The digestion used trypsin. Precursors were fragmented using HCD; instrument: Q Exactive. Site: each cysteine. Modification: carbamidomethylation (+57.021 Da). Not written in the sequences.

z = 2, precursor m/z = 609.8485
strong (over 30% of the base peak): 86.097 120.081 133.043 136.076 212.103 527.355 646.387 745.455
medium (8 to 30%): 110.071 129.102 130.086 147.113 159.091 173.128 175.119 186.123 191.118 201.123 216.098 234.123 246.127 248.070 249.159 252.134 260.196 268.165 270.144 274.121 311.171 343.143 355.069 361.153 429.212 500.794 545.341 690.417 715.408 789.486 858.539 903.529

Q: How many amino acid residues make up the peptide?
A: Peptide length = 11 residues.

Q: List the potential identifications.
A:
1. LSCLVTGLVTR (secure, 99%)

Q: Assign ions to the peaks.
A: 86.097 imm L/I | 646.387 y6 | 745.455 y7 | 133.043 imm C(cam) | 343.143 b3-H2O | 545.341 y5 | 361.153 b3 | 858.539 y8 | 175.119 y1 | 201.123 b2 | 173.128 a2